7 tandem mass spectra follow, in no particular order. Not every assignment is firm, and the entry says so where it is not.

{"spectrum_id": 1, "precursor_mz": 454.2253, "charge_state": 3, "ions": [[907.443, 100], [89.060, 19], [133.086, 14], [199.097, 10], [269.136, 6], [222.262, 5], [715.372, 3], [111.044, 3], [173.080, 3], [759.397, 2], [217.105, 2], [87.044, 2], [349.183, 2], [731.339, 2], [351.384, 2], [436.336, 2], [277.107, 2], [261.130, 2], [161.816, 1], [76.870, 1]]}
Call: APNNGAM(ox)NIMRR (prob. 15%) / APNNGAMNIM(ox)RR (prob. 10%) / none of these (prob. 75%)
Marked peaks (best match):
ion	m/z
y7	907.44

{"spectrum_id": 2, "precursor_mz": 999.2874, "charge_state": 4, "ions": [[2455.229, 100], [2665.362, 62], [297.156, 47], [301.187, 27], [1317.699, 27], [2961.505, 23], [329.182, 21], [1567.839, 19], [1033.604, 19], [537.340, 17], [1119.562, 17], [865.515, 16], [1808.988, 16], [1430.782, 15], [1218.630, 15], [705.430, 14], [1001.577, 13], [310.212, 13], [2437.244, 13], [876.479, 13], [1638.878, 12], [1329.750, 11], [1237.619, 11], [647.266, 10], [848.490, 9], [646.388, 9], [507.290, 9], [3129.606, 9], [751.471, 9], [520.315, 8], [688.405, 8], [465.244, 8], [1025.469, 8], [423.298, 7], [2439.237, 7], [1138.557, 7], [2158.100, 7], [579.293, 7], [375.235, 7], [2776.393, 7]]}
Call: TAGVPVLLNPAPAQPLPAEAYDGLAHLVVNETEASILSR (prob. 90%)
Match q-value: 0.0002 | Order not fixed by the main ion series: T1-V4, P5-L8, P10-A11, P12-Q14, P15-L16, P17-E19, A20-D22, G23-L24, N30-E31, T32-E33, A34-I36, L37-R39
Marked peaks:
ion	m/z
y23	2455.23
y25	2665.36
internal PAQ	297.16
a4	301.19
y12	1317.70
y28	2961.51
b4	329.18
y14	1567.84
b11	1033.60
internal PVLLN	537.34
y10	1119.56
b9	865.52
y17	1808.99
y13	1430.78
y11	1218.63
internal PVL	310.21
y23-18	2437.24
y8	876.48
y15	1638.88
b14	1329.75
internal PAEAYD	647.27
b9-17	848.49
y6	646.39
b6-18	507.29
y30	3129.61
b8	751.47
internal PAPAQ	465.24
internal PVLL	423.30
y20	2158.10
y3	375.24
y26-17	2776.39

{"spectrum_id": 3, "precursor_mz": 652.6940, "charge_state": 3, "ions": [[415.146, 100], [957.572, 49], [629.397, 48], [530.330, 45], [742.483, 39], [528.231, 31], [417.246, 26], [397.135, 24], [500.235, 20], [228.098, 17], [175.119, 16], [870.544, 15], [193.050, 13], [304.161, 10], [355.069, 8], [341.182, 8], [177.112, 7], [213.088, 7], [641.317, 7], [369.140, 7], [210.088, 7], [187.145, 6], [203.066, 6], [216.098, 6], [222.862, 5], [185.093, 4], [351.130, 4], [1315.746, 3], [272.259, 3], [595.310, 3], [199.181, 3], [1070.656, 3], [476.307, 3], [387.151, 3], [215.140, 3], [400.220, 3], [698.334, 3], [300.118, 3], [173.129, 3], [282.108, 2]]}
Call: (pyro)-QTSDLIGSTLSQLVILER (prob. 99%)
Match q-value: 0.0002 | Order not fixed by the main ion series: Q1-T2, S8-T9
Marked peaks:
ion	m/z
b4	415.15
y8	957.57
y5	629.40
y4	530.33
y6	742.48
b5	528.23
y3	417.25
b4-18	397.14
a5	500.24
y1	175.12
y7	870.54
y2	304.16
b2	213.09
b6	641.32
internal TL-28	187.15
internal SD	203.07
internal SQ	216.10
a2	185.09
y12	1315.75
y9	1070.66
a4	387.15
internal TL	215.14
y3-17	400.22
b7	698.33
b3	300.12
b3-18	282.11

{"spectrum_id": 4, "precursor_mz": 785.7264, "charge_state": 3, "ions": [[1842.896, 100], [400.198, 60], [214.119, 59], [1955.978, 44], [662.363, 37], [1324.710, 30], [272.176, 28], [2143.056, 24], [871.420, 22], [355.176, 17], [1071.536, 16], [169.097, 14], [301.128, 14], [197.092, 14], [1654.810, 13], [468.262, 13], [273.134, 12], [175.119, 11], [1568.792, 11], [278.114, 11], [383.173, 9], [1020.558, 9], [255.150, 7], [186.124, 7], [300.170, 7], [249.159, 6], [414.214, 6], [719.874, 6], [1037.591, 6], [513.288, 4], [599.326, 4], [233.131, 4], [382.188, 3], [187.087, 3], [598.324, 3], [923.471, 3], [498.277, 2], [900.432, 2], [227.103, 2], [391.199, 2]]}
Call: VNWITSSEDGASAPGPAVTPSRR (prob. 90%)
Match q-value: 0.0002 | Order not fixed by the main ion series: V1-N2, S7-E8, G10-A11, S12-A13, P14-R22
Marked peaks:
ion	m/z
y19	1842.90
b3	400.20
b2	214.12
y20	1955.98
y14^2	662.36
y18^2	871.42
y21^2	1071.54
internal AP	169.10
internal NW	301.13
b2-17	197.09
y17	1654.81
internal NW-28	273.13
y1	175.12
b3-17	383.17
y10-17	1020.56
a2	186.12
y5-17^2	300.17
internal NWI	414.21
y15^2	719.87
y10	1037.59
b4	513.29
y5-17	599.33
b3-18	382.19
y12^2	598.32
y4-17	498.28

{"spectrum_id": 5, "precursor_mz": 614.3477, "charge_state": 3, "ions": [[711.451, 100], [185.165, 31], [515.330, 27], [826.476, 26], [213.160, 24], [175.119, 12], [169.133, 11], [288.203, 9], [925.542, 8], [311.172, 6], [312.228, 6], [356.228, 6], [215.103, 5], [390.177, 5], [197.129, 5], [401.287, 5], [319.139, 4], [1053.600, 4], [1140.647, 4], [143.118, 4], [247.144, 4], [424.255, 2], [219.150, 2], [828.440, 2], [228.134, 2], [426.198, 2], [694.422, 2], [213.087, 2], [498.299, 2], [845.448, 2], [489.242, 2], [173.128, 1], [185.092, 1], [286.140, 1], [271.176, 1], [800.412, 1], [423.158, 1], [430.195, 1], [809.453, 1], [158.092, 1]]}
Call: LVVFGNASGAVDPVNILR (prob. 99%)
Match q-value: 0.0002 | Order not fixed by the main ion series: L1-V2, F4-A7, P13-V14
Marked peaks:
ion	m/z
y6	711.45
a2	185.17
y4	515.33
y7	826.48
b2	213.16
y1	175.12
internal PV-28	169.13
y2	288.20
y8	925.54
internal PVN	311.17
b3	312.23
y6^2	356.23
internal VD	215.10
internal FGNA	390.18
internal PV	197.13
y3	401.29
internal FGN	319.14
y10	1053.60
y11	1140.65
internal VF	247.14
internal PVNI	424.26
internal VF-28	219.15
internal NI	228.13
internal DPVN	426.20
y6-17	694.42
internal DP	213.09
b9	845.45
internal DP-28	185.09
internal AVD	286.14
y2-17	271.18
y7-17	809.45
y1-17	158.09

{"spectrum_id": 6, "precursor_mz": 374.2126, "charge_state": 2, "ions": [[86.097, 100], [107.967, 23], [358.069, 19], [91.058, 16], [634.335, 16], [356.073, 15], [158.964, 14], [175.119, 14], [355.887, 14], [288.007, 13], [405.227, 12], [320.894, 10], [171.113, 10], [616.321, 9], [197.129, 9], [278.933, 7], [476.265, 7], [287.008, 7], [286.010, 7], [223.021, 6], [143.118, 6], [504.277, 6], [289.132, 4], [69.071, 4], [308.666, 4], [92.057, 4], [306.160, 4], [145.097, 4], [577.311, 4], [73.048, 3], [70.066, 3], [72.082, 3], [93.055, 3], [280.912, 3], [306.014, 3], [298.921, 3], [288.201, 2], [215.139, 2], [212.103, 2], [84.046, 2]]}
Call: IGTAVMR (prob. 99%)
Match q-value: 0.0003 | Order not fixed by the main ion series: none
Marked peaks:
ion	m/z
imm(L/I)	86.10
y6	634.34
y1	175.12
y3	405.23
b2	171.11
y6-18	616.32
y4	476.27
a2	143.12
y2-17	289.13
y6-18^2	308.67
y2	306.16
y5	577.31
imm(V)	72.08

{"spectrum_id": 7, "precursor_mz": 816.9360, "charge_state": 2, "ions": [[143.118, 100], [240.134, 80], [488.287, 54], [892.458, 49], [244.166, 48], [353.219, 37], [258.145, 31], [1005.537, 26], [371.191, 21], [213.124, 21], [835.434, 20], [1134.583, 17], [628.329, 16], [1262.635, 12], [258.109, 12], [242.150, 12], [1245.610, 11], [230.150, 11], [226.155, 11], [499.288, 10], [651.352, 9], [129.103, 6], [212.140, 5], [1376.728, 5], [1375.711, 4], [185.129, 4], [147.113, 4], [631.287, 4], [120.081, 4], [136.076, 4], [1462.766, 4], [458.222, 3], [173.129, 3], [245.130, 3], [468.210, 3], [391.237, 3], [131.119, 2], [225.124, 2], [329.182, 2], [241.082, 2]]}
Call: GIAEGKGKGM(ox)TAVEIR (prob. 80%) / GIAEKGGKGM(ox)TAVEIR (prob. 5%)
Marked peaks (best match):
ion	m/z
a2	143.12
y8	892.46
b4	371.19
y7	835.43
internal AEG	258.11
b3	242.15
y4-17	499.29
y14	1462.77

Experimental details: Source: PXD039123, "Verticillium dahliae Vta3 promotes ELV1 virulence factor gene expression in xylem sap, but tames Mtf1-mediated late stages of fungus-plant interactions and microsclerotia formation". The sample originates from Verticillium dahliae JR2. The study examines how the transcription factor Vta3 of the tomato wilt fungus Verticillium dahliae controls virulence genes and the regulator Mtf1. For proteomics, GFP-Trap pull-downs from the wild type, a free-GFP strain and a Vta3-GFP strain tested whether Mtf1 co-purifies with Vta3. Mycelium grown 5 days in potato dextrose medium; protein extraction, GFP-Trap agarose pull-down, chloroform-methanol extraction, trypsin digest with RapiGest, StageTip cleanup; nanoLC-MS/MS on Q Exactive HF (HCD), MaxQuant/Perseus label-free analysis. Protease: trypsin. Instrument | Q Exactive HF. Peaks come from MaxQuant's processed lists, in which most multiply charged fragments are given as 1+.